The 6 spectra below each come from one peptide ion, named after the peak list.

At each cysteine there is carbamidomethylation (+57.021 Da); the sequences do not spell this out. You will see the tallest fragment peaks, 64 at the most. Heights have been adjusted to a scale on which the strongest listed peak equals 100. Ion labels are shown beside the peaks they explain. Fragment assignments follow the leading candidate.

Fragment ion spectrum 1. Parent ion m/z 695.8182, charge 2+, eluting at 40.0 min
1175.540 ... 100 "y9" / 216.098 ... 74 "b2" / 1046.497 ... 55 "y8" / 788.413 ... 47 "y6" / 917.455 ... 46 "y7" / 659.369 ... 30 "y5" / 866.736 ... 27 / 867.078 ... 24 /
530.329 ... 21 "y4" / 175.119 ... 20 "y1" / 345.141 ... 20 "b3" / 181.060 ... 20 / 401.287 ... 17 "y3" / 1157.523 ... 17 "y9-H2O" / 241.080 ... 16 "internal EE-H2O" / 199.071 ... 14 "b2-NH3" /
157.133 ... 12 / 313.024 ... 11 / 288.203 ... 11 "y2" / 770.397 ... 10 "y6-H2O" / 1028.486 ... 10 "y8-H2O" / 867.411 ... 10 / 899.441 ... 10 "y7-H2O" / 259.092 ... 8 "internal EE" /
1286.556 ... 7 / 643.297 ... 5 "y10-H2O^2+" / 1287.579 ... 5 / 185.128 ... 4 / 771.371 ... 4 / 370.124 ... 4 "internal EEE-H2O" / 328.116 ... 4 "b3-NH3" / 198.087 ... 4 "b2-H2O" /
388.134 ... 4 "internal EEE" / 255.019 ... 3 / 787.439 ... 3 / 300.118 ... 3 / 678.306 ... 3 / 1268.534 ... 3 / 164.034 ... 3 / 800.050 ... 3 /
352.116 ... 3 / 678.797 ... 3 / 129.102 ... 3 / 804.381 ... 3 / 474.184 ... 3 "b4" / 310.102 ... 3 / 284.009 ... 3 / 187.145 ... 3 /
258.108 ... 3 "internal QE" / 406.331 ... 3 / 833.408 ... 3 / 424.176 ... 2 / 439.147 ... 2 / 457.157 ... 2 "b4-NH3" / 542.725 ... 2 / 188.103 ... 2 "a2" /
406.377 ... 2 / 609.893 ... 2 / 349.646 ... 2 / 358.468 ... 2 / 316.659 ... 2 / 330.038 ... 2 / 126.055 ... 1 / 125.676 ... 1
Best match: SQEEEEEELLR [very strong, 99%]
Modified residues: none
Molecular formula: C56H91N15O26
Theoretical neutral mass: 1389.6260 Da
Error: -3.0 ppm

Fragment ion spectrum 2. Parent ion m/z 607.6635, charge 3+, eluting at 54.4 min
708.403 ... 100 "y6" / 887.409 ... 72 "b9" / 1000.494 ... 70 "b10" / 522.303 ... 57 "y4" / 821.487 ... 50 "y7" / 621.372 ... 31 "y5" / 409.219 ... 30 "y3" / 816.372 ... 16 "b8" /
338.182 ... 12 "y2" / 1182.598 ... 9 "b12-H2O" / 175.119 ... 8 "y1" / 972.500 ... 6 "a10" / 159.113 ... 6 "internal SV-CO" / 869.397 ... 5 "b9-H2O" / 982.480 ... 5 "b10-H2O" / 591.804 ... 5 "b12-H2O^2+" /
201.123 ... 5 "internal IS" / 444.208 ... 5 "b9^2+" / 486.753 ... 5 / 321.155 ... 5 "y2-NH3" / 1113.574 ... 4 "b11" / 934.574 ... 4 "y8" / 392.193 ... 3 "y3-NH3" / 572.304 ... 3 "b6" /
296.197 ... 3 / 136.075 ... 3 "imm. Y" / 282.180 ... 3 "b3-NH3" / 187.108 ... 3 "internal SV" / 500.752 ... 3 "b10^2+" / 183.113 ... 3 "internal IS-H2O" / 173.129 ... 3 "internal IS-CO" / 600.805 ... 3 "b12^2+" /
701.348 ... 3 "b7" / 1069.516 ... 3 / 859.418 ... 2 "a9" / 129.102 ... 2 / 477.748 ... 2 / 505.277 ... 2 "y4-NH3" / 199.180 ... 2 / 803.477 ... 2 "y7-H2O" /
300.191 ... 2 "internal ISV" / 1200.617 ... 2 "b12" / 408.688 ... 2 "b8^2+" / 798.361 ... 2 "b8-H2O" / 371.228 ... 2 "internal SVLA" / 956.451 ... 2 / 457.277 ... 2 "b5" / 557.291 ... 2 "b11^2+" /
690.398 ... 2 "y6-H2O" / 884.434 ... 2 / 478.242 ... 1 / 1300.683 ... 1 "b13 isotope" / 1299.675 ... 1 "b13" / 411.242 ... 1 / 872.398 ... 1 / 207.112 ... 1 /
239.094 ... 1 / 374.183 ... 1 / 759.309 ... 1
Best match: KGLGTDEDAIISVLAYR [very strong, 99%]
Modified residues: none
Molecular formula: C80H133N21O27
Theoretical neutral mass: 1819.9680 Da
Error: +0.4 ppm

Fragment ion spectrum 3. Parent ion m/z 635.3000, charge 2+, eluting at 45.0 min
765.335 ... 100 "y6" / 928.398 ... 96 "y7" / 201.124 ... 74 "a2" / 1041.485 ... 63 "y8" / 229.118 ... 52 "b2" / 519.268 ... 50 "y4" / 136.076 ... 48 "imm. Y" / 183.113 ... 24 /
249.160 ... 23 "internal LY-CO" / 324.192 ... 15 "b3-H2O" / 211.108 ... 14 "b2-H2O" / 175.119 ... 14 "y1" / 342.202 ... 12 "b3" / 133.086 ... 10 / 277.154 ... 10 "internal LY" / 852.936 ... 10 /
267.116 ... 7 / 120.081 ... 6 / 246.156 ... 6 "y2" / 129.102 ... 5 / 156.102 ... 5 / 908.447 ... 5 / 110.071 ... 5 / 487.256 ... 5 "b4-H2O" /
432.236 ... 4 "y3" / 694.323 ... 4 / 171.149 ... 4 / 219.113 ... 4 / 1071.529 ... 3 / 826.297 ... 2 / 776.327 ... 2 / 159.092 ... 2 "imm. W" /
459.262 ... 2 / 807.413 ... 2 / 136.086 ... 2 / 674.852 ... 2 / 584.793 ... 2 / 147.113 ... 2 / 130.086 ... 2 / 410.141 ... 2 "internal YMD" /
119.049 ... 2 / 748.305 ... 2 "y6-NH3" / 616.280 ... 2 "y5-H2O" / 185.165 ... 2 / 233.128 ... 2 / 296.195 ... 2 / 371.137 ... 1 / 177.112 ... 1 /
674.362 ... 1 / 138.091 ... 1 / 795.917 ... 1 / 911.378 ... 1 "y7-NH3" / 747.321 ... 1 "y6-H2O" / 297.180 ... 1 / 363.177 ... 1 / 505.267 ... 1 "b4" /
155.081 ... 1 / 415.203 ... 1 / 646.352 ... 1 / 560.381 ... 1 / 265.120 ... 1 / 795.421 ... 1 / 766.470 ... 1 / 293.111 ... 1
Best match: EVLYMDSWAR [very strong, 99%]
Modified residues: none
Molecular formula: C57H84N14O17S
Theoretical neutral mass: 1268.5860 Da
Error: -0.4 ppm

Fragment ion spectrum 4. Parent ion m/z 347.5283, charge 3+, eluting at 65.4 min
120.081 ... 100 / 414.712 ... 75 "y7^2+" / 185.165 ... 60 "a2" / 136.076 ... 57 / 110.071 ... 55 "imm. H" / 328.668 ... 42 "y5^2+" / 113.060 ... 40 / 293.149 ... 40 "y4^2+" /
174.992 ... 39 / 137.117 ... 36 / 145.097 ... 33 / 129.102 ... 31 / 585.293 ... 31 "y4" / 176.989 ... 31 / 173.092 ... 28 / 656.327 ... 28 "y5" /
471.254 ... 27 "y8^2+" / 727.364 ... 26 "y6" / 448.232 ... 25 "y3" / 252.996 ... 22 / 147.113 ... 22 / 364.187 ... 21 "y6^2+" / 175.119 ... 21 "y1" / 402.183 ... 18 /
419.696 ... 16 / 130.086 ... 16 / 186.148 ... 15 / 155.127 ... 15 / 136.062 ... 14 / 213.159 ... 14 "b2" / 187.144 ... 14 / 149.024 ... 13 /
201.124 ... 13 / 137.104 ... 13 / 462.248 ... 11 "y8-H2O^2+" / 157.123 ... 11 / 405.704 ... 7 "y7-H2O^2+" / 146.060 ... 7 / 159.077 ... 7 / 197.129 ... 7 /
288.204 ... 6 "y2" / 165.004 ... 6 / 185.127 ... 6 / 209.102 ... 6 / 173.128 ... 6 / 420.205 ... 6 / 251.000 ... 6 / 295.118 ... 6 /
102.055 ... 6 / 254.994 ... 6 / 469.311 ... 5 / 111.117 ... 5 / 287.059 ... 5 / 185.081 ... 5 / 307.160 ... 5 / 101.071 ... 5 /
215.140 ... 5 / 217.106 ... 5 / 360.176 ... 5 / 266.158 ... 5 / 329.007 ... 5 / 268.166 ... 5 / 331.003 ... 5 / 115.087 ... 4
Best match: VLTAAHCIR [very strong, 98%]
Modified residues: only the fixed ones
Molecular formula: C44H77N15O12S
Theoretical neutral mass: 1039.5597 Da
Error: +3.2 ppm

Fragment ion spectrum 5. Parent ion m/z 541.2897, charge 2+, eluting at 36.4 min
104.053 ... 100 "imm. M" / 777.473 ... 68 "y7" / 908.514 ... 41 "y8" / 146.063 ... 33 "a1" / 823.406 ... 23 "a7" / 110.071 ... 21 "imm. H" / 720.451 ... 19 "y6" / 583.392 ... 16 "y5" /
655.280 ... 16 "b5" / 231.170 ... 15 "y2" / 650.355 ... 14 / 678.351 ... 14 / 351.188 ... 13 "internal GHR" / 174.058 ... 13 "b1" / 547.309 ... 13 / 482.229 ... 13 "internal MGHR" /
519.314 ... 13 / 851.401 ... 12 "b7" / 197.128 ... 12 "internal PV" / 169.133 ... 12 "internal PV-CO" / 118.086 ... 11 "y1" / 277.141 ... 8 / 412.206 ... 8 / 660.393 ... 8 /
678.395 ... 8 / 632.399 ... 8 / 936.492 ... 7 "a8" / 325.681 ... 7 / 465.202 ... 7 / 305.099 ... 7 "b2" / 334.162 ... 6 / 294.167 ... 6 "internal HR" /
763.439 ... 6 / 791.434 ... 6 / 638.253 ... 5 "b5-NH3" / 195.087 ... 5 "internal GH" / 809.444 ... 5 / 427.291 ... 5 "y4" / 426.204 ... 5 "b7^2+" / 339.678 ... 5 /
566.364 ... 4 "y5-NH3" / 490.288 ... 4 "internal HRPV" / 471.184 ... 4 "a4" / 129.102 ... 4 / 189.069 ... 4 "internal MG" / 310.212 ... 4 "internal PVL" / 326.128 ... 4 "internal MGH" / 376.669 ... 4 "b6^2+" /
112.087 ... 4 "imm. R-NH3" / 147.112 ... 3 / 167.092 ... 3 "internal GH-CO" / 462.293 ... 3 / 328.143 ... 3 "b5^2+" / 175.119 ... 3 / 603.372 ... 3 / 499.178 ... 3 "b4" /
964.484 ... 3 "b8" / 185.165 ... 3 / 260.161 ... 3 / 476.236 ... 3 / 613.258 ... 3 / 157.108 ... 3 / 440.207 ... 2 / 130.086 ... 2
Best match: (+42.01)-MMGHRPVLV [very strong, 99%]
Modified residues: acetylation on the N-terminus
Molecular formula: C47H80N14O11S2
Theoretical neutral mass: 1080.5572 Da
Error: +7.0 ppm

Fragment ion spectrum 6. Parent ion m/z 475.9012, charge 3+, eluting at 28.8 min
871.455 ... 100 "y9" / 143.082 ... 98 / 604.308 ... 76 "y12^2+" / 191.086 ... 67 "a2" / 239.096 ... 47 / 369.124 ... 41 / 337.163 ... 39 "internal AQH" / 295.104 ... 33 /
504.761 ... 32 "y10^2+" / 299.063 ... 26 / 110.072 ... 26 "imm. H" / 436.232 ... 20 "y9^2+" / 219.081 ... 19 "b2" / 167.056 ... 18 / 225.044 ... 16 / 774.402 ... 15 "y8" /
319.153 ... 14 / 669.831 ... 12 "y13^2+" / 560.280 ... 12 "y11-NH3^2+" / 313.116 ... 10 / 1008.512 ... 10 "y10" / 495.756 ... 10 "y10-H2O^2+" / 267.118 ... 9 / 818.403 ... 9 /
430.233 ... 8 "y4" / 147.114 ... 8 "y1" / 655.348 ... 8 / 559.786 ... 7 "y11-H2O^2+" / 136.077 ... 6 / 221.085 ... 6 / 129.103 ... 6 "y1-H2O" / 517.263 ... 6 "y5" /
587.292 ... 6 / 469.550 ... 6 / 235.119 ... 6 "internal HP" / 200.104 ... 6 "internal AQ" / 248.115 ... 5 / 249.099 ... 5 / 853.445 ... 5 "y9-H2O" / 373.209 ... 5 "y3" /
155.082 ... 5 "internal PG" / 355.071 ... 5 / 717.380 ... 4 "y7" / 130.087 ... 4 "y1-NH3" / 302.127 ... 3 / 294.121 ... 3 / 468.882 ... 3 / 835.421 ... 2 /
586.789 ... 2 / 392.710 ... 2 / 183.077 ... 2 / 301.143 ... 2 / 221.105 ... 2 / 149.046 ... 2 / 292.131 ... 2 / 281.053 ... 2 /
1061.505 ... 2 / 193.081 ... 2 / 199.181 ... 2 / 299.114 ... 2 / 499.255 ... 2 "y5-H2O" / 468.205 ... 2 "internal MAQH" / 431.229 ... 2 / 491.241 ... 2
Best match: SMAQHPGLSSGPEK [very strong, 99%]
Modified residues: none
Molecular formula: C59H96N18O21S
Theoretical neutral mass: 1424.6718 Da
Error: +7.0 ppm

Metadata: This one is from Homo sapiens. Which fragmentation method? HCD.